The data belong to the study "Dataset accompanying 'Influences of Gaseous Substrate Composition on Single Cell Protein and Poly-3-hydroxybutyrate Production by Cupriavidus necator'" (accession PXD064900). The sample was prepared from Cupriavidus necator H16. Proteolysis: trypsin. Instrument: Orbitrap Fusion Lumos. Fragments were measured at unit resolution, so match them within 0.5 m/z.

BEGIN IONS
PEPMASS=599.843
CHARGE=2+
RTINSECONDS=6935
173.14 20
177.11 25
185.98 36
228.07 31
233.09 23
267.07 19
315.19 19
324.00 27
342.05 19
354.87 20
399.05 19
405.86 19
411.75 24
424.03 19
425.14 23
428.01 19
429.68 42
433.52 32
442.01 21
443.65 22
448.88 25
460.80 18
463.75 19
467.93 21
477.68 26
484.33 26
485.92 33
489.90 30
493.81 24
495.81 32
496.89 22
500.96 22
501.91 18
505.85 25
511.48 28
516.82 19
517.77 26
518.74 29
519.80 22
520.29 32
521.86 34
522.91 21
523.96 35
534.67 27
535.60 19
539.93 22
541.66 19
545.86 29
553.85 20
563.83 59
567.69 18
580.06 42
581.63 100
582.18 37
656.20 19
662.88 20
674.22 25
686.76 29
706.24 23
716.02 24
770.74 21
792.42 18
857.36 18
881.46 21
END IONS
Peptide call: LGQALAVLEER (about even, 45%); or LGQAIAVLEER (about even, 45%)
Observed mass: 1197.671 Da
Explained peaks, assuming the first: no assignments